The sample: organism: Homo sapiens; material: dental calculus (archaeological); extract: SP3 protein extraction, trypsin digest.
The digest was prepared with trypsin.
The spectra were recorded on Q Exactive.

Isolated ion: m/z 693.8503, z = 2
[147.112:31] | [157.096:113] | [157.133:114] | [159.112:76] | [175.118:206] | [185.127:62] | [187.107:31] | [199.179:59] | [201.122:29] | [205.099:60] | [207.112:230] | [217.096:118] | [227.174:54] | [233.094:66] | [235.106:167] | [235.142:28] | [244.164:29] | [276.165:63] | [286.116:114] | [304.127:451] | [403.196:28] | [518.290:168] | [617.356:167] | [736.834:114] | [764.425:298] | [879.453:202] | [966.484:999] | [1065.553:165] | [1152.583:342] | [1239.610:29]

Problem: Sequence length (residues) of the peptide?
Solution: Number of residues: 12.

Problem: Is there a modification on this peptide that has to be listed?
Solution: No modification to report.

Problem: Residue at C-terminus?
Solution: R (arginine).

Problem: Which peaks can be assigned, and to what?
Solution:
966.484: y8
304.127: b3-H2O
1152.583: y10
764.425: y6
207.112: a2
175.118: y1
879.453: y7
518.290: y4
235.106: b2
617.356: y5
1065.553: y9
217.096: b2-H2O
159.112: internal-SV-CO
276.165: y2
187.107: internal-SV
1239.610: y11
403.196: b4-H2O

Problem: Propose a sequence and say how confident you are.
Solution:
1. FSSVSDFVEITR 99%